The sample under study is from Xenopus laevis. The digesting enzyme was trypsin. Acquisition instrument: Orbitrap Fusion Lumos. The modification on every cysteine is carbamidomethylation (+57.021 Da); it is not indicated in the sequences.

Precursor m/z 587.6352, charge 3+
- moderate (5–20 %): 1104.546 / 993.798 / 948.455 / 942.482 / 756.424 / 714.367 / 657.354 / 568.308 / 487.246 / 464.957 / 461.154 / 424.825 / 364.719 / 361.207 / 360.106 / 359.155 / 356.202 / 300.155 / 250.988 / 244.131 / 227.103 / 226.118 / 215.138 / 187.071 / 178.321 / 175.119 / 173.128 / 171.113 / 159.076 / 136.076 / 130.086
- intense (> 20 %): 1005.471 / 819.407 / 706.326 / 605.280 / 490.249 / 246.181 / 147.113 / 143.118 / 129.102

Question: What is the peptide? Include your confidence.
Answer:
1. KDDKVAVGELTDEDVK - 99%

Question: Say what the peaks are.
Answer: y1-H2O+ at 129.10 | y1-NH3+ at 130.09 | internal-VA-CO at 143.12 | y1+ at 147.11 | internal-GE-CO at 159.08 | internal-VA at 171.11 | internal-GE at 187.07 | internal-LT at 215.14 | b2-H2O+ at 226.12 | b2-NH3+ at 227.10 | b2+ at 244.13 | y2+ at 246.18 | internal-GEL at 300.16 | b3+ at 359.16 | internal-DED at 360.11 | y3+ at 361.21 | b4+ at 487.25 | y4+ at 490.25 | b5-H2O+ at 568.31 | y5+ at 605.28 | b6+ at 657.35 | y6+ at 706.33 | b7+ at 756.42 | y7+ at 819.41 | b9+ at 942.48 | y8+ at 948.46 | y9+ at 1005.47 | y10+ at 1104.55

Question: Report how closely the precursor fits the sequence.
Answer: Theoretical m/z 587.6353; mass error -0.1 ppm.

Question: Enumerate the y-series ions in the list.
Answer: y1, y2, y3, y4, y5, y6, y7, y8, y9 and y10.

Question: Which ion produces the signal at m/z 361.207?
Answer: The annotation at m/z 361.207 is y3+, which stands for the last 3 residues (DVK), charge 1+.

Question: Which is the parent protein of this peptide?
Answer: DNA replication licensing factor mcm2 (mcm2, P55861), residues 432 to 447; it is shared, with other genes numbering 1.